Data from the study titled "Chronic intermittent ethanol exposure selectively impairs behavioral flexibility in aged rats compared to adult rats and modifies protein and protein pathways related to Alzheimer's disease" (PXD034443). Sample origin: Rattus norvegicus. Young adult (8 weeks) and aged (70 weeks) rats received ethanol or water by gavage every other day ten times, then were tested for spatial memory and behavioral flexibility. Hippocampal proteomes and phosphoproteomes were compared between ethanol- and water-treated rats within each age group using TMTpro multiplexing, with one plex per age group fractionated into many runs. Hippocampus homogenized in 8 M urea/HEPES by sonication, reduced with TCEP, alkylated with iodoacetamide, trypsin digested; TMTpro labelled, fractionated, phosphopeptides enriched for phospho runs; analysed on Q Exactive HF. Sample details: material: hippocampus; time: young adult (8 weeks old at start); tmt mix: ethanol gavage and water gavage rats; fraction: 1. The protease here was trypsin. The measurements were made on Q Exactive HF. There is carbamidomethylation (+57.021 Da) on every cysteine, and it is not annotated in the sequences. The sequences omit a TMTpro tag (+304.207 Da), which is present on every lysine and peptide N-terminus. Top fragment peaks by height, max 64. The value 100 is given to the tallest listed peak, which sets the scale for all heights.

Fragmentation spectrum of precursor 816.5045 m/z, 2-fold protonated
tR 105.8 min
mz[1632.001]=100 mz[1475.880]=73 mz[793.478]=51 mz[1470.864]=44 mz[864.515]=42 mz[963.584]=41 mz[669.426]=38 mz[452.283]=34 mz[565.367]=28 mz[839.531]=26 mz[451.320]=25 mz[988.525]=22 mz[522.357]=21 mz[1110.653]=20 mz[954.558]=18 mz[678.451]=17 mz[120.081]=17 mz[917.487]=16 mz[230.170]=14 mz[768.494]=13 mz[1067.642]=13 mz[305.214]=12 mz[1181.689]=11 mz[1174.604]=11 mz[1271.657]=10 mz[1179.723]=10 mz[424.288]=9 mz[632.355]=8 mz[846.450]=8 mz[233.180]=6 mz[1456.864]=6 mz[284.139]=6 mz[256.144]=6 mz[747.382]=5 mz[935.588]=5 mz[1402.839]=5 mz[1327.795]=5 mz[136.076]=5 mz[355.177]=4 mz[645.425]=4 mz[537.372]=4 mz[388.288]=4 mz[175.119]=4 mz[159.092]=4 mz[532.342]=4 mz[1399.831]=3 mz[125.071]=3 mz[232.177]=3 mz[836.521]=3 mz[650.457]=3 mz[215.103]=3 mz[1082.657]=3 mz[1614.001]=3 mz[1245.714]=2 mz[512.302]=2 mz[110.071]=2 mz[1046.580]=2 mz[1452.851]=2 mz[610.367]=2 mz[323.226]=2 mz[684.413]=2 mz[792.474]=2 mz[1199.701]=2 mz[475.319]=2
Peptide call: FLLDAVFAK
How sure: 99%
Modifications: only the fixed ones; Chemical formula: C67[13C]14H128N12[15N]4O18; Precursor mass error: +0.1 ppm; Matched intensity: 63%; Bonds covered: 8 of 8; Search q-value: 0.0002; Organism: Rattus norvegicus; Precursor neutral mass: 1630.994 Da
Annotated peaks:
mz[1632.001]=100[p] mz[1475.880]=73[n/a] mz[793.478]=51[b4] mz[1470.864]=44[n/a] mz[864.515]=42[b5] mz[963.584]=41[b6] mz[669.426]=38[y3] mz[452.283]=34[b1] mz[565.367]=28[b2] mz[839.531]=26[y5] mz[451.320]=25[y1] mz[988.525]=22[n/a] mz[522.357]=21[y2] mz[1110.653]=20[b7] mz[954.558]=18[y6] mz[678.451]=17[b3] mz[120.081]=17[imm F] mz[917.487]=16[n/a] mz[230.170]=14[n/a] mz[768.494]=13[y4] mz[1067.642]=13[y7] mz[305.214]=12[tag ion] mz[1181.689]=11[b8] mz[1174.604]=11[n/a] mz[1271.657]=10[n/a] mz[1179.723]=10[n/a] mz[424.288]=9[a1] mz[632.355]=8[n/a] mz[846.450]=8[n/a] mz[233.180]=6[n/a] mz[1456.864]=6[n/a] mz[284.139]=6[n/a] mz[256.144]=6[n/a] mz[747.382]=5[n/a] mz[935.588]=5[a6] mz[1402.839]=5[n/a] mz[1327.795]=5[n/a] mz[136.076]=5[n/a] mz[355.177]=4[n/a] mz[645.425]=4[n/a] mz[537.372]=4[a2] mz[388.288]=4[n/a] mz[175.119]=4[n/a] mz[159.092]=4[n/a] mz[532.342]=4[n/a] mz[1399.831]=3[n/a] mz[125.071]=3[n/a] mz[232.177]=3[n/a] mz[836.521]=3[a5] mz[650.457]=3[a3] mz[215.103]=3[n/a] mz[1082.657]=3[a7] mz[1614.001]=3[n/a] mz[1245.714]=2[n/a] mz[512.302]=2[n/a] mz[110.071]=2[n/a] mz[1046.580]=2[n/a] mz[1452.851]=2[n/a] mz[610.367]=2[n/a] mz[323.226]=2[n/a] mz[684.413]=2[n/a] mz[792.474]=2[n/a] mz[1199.701]=2[n/a] mz[475.319]=2[n/a]